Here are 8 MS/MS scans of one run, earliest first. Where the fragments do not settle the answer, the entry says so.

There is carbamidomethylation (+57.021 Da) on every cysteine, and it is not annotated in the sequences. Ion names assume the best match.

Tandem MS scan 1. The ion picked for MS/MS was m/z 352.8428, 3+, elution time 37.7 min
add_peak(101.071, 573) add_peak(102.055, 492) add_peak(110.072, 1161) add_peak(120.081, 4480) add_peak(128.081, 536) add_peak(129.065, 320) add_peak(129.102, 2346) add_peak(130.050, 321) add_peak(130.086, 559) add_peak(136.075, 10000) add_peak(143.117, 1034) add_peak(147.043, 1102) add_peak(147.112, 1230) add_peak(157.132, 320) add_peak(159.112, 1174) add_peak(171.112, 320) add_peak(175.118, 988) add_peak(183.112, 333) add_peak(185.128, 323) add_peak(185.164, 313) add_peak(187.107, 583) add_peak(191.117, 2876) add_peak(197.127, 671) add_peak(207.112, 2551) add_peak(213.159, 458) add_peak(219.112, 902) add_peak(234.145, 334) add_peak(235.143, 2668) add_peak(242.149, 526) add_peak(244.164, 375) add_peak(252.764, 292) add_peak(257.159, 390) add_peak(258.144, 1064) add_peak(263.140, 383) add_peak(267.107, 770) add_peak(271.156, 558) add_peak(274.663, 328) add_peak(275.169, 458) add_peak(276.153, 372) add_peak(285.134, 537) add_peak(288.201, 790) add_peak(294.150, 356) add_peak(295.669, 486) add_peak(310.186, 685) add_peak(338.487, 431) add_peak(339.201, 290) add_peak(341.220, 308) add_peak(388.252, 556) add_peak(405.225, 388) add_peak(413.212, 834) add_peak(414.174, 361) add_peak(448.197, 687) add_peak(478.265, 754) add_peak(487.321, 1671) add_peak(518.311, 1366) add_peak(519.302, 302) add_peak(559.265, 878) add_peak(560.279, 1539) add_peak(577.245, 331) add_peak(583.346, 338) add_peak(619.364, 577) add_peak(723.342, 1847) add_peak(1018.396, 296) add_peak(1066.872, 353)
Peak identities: 147.112 y1 +K, 276.153 y2 +E, 413.212 y3 +H, 207.112 y3²⁺, 560.279 y4 +F, 723.342 y5 +Y, 129.102 y1-H2O, 130.086 y1-NH3, 258.144 y2-H2O, 235.143 int. YV-CO, 263.140 int. YV, 267.107 int. HE, 285.134 int. FH, 414.174 int. FHE, 448.197 int. YFH, 102.055 imm. E, 110.072 imm. H, 120.081 imm. F, 136.075 imm. Y
Best hit: AYVYFHEK
Probability: 85%
Alternatives: something unlisted - 15%
Formula: C52H69N11O13 | Monoisotopic mass: 1055.5076 Da | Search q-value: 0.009 | Neutral mass: 1055.507 Da

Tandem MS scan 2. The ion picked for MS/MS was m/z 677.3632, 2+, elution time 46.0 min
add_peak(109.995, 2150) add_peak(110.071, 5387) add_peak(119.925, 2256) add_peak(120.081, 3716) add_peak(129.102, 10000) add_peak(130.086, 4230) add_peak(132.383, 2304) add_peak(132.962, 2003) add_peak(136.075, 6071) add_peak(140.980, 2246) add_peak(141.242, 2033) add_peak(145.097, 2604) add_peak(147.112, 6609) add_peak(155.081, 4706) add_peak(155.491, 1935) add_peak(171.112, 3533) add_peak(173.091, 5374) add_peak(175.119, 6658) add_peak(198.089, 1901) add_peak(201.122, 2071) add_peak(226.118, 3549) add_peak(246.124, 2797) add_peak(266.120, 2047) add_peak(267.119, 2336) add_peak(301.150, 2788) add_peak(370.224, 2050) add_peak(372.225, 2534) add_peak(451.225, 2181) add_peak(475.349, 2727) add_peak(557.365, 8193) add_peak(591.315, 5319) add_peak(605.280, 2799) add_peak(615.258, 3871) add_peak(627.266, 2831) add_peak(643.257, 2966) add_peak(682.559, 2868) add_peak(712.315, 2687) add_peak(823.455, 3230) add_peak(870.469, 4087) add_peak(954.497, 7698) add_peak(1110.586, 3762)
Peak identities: 147.112 y1 +K, 557.365 y5, 823.455 y7 +EH, 954.497 y8 +M, 1110.586 y10 +GV, 591.315 y11²⁺ +A, 173.091 b2 +AT, 301.150 b4 +AG, 129.102 y1-H2O, 130.086 y1-NH3, 155.081 b2-H2O, 226.118 b3-H2O, 145.097 a2, 201.122 int. TV, 110.071 imm. H
Best hit: ATAGVMEHPLTVK
Probability: 98%
Alternatives: none close
Formula: C59H100N16O18S | Monoisotopic mass: 1352.7122 Da | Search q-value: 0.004 | Neutral mass: 1352.712 Da

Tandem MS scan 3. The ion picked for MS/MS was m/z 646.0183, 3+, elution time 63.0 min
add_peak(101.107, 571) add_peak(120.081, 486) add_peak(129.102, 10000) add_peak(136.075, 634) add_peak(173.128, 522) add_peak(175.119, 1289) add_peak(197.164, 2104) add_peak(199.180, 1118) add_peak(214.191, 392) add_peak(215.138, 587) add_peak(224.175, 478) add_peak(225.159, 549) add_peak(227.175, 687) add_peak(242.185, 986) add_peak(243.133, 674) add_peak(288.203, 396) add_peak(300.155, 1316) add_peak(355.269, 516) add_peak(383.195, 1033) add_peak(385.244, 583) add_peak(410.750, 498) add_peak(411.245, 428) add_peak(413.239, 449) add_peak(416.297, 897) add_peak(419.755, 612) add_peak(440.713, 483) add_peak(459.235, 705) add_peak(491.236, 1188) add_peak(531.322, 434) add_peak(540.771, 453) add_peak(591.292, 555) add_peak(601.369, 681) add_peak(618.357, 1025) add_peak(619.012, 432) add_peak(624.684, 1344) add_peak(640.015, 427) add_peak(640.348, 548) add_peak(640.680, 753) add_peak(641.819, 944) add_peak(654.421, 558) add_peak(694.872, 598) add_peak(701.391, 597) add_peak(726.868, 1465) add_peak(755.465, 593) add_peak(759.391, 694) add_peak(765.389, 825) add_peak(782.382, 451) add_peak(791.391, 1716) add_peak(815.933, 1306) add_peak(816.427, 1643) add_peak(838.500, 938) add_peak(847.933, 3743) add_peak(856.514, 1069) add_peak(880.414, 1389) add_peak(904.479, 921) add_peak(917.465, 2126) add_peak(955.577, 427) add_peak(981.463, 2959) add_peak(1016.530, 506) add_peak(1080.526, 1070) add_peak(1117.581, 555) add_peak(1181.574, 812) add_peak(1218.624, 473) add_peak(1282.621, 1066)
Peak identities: no ion series assigned
Best hit: not identified
Neutral mass: 1935.033 Da

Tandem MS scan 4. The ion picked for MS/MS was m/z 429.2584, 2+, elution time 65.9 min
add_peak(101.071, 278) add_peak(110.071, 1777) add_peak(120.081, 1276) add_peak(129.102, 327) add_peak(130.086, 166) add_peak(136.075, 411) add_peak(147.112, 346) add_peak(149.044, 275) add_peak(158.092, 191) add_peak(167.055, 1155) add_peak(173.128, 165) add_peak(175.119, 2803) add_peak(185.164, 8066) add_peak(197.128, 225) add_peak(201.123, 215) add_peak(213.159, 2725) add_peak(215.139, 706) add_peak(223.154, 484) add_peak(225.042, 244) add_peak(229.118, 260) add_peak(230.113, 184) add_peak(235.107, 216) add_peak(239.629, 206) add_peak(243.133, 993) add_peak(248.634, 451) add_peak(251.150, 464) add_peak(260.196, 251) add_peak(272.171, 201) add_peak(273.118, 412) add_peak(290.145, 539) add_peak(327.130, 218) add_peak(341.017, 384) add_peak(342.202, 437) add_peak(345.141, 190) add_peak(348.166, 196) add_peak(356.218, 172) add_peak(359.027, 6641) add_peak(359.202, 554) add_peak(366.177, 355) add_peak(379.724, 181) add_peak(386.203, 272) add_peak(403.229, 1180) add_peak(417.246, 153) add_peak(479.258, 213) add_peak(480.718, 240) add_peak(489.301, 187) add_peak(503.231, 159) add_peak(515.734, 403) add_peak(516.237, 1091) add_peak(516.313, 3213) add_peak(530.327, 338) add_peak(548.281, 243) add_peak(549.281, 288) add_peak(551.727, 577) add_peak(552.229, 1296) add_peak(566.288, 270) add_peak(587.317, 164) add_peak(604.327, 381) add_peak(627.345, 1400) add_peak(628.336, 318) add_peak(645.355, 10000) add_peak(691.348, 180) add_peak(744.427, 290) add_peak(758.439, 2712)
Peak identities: 175.119 y1 +R, 290.145 y2 +D, 403.229 y3 +L, 516.313 y4 +L, 645.355 y5 +E, 758.439 y6 +L, 379.724 y6²⁺, 213.159 b2 +VL, 342.202 b3 +E, 158.092 y1-NH3, 273.118 y2-NH3, 386.203 y3-NH3, 627.345 y5-H2O, 185.164 a2, 201.123 int. LD-CO, 215.139 int. LE-CO, 229.118 int. LD, 243.133 int. LE, 356.218 int. LEL
Best hit: VLELLDR
Probability: 90%
Alternatives: LVEIIDR - 5%
Another sequence also explains some of the peaks.
Formula: C38H68N10O12 | Monoisotopic mass: 856.5018 Da | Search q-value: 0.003 | Neutral mass: 856.502 Da
Probable second peptide in the scan: HIDLSIDTQIK, charge 3, m/z 428.24; its peaks: 147.112 y1, 251.150 b2, 260.196 y2, 366.177 b3, 479.258 b4, 489.301 y4, 566.288 b5, 604.327 y5

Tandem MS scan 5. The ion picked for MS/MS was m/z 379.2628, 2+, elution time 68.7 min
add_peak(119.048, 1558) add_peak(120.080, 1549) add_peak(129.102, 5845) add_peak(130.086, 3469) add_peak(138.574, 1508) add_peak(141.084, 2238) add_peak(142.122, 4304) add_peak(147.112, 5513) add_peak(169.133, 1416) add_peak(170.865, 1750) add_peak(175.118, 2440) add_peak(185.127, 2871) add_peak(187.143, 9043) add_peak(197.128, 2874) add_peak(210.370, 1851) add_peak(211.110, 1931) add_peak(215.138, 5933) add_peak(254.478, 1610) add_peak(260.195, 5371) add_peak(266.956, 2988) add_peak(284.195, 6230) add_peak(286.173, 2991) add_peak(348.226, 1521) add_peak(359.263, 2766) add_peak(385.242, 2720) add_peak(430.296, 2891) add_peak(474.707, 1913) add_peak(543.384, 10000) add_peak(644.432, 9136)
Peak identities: 147.112 y1 +K, 260.195 y2 +L, 359.263 y3 +V, 430.296 y4 +A, 543.384 y5 +L, 644.432 y6 +T, 215.138 b2 +LT, 129.102 y1-H2O, 130.086 y1-NH3, 197.128 b2-H2O, 187.143 a2, 185.127 int. LA, 284.195 int. LAV, 286.173 int. TLA, 385.242 int. TLAV
Best hit: LTLAVLK
Probability: 98%
Alternatives: none close
Formula: C36H68N8O9 | Monoisotopic mass: 756.5109 Da | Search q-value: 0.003 | Neutral mass: 756.511 Da

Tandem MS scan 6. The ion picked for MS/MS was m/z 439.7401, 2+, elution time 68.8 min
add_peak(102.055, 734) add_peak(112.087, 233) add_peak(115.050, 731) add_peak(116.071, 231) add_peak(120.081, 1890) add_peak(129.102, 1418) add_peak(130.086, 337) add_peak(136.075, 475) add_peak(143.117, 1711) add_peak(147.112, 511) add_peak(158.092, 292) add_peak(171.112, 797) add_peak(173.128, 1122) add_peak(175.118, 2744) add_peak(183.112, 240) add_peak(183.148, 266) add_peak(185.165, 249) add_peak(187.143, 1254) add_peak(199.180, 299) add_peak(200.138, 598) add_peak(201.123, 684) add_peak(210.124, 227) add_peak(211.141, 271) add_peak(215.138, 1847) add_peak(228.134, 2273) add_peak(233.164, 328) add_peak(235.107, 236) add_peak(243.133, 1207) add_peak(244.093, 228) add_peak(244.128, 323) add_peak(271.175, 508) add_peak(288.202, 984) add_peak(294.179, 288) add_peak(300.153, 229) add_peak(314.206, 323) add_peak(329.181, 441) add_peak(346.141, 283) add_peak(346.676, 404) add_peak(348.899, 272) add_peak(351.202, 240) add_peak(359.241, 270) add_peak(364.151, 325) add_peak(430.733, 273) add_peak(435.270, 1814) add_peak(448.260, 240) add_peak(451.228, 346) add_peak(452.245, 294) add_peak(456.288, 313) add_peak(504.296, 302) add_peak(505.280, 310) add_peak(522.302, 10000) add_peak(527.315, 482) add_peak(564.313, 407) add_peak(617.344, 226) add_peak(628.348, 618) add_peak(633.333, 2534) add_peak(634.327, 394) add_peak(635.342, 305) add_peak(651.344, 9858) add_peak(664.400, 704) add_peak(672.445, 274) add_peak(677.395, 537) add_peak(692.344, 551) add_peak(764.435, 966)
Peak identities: 175.118 y1 +R, 288.202 y2 +I, 435.270 y3 +F, 522.302 y4 +S, 651.344 y5 +E, 764.435 y6 +L, 115.050 b2 +GG, 228.134 b3 +L, 158.092 y1-NH3, 271.175 y2-NH3, 504.296 y4-H2O, 505.280 y4-NH3, 633.333 y5-H2O, 210.124 b3-H2O, 200.138 a3, 430.733 precursor-H2O²⁺, 143.117 int. GL-CO, 171.112 int. GL, 215.138 int. LE-CO, 235.107 int. SF, 243.133 int. LE, 300.153 int. GLE, 346.141 int. ESF-H2O, 364.151 int. ESF, 102.055 imm. E, 112.087 imm. R-NH3, 120.081 imm. F
Best hit: GGLESFIR
Probability: 98%
Alternatives: none close
Formula: C39H63N11O12 | Monoisotopic mass: 877.4658 Da | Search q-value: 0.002 | Neutral mass: 877.466 Da

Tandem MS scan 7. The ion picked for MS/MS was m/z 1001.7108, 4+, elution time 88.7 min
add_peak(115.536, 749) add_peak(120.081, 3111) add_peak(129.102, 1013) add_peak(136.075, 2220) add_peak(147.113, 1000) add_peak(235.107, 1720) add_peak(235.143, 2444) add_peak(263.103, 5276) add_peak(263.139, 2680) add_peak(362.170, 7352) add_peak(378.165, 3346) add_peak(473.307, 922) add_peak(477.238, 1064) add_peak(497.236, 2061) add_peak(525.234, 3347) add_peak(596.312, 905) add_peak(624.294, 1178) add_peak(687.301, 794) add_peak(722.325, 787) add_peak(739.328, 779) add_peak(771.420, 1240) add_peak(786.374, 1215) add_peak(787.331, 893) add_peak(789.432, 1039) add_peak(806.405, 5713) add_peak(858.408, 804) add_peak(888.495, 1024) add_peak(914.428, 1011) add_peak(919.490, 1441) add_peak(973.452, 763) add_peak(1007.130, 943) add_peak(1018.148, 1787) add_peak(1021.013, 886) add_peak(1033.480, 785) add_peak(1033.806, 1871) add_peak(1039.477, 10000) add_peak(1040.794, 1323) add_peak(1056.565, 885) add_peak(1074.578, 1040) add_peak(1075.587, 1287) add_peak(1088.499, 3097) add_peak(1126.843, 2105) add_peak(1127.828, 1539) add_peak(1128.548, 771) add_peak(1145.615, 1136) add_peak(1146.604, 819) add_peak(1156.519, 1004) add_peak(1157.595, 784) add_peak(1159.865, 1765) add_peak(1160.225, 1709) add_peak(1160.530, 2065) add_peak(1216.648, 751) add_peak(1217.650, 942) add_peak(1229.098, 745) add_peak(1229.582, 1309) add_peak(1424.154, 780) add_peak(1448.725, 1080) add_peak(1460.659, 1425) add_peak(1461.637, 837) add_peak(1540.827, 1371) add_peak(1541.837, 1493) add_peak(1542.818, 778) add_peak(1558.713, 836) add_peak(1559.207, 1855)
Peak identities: no ion series assigned
Best hit: unassigned
Neutral mass: 4002.814 Da

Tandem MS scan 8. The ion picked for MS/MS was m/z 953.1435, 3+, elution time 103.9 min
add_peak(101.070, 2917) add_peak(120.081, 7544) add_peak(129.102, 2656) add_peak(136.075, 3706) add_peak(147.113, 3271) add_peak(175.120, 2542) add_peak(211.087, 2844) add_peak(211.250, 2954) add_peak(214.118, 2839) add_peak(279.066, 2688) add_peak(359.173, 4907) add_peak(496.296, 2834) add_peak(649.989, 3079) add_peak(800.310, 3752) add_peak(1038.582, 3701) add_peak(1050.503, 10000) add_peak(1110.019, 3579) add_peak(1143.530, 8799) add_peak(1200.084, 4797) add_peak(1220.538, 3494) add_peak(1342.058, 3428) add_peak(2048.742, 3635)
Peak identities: no ion series assigned
Best hit: no reliable match
Neutral mass: 2856.409 Da

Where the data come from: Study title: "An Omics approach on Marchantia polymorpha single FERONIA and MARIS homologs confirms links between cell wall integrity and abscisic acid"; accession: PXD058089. The sample originates from Marchantia polymorpha. Conditions of this sample: run type: fraction series; material: thallus with rhizoids; pooled conditions: Tak-1, Tak-2, Mpfer-1, Mpmri-1; extract: strong cation exchange fractionation; fraction: SCX fraction 8. Proteolytic enzyme: trypsin. Fragmentation was carried out by HCD, with Q Exactive Plus as the instrument.